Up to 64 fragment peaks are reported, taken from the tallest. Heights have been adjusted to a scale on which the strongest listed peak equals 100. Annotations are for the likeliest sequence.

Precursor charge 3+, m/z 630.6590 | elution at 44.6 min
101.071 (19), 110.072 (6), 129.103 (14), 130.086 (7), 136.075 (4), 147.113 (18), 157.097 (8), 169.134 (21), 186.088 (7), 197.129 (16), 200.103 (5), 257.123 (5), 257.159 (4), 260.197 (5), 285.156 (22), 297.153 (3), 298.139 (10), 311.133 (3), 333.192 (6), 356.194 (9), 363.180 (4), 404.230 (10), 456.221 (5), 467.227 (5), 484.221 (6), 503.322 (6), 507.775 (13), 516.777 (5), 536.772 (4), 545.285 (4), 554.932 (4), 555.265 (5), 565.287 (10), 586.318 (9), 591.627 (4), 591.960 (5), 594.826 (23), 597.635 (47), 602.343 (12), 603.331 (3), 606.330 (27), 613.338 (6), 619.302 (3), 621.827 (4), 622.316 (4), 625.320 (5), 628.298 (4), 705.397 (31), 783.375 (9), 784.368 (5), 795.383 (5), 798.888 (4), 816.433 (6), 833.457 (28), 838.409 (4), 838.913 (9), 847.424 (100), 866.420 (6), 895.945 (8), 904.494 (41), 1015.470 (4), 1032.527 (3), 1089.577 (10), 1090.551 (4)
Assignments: 847.424 -> y15++ | 597.635 -> y16+++ | 169.134 -> a2+ | 147.113 -> y1+ | 197.129 -> b2+ | 129.103 -> y1-H2O+ | 565.287 -> y15+++ | 838.913 -> y15-NH3++ | 895.945 -> y16++ | 130.086 -> y1-NH3+ | 866.420 -> y7+ | 795.383 -> y6+ | 545.285 -> y4-H2O+ | 798.888 -> y14++ | 838.409 -> y15-H2O++
Candidates:
1. VPPATRSDTVATMMREK [very likely]
Molecular formula: C78H136N24O26S2; Monoisotopic mass: 1888.9499 Da; Mass error: +2.8 ppm; Explained intensity: 39%; Cleavages seen: 6 of 16; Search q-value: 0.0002; Precursor neutral mass: 1888.955 Da; Order not fixed by the main ion series: A4-V10, T12-E16

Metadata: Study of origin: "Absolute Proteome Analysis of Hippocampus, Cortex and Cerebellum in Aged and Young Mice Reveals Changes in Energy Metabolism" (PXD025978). The sample was prepared from Mus musculus. Conditions of this sample: strain: C57BL/10J; extract: SDS lysate, MED FASP LysC and trypsin digest. Enzyme used for proteolysis: trypsin. Mass spectrometer: Q Exactive HF. Fragmentation method: HCD.